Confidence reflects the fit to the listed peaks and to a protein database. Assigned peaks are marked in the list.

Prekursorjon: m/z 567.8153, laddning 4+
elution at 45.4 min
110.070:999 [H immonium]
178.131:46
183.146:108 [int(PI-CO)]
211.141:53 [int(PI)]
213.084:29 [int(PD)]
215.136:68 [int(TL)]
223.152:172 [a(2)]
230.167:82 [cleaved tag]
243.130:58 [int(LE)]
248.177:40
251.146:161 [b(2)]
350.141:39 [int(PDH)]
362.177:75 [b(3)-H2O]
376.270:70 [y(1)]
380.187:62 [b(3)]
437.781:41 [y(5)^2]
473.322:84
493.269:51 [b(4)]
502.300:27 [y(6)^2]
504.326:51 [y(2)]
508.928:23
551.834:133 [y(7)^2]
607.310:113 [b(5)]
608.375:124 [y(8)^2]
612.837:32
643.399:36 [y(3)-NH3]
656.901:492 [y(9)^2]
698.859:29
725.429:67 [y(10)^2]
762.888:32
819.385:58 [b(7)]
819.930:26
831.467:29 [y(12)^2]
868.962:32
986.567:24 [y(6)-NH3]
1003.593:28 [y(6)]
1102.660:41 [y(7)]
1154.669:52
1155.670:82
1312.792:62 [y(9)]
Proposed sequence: HLEINPDHPIVETLRQK[+229.1629] (almost certain)
Modifications: a TMT 6/10/11-plex tag on K17
Calculated monoisotopic mass: 2267.2589 Da
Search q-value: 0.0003
Protein match: Heat shock protein HSP 90-beta (Hsp90ab1, P11499)
Protein positions: 625-641
Protein's organism: Mus musculus

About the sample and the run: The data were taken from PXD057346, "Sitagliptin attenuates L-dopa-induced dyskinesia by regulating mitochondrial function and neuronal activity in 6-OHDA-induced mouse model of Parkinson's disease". The sample was taken from Mus musculus. Sample details: run type: fraction series; material: striatum; mixed conditions: vehicle + L-dopa and sitagliptin + L-dopa; fraction: fraction 01. Digestion protease: trypsin. Instrument = Orbitrap Exploris 240; fragmentation = HCD.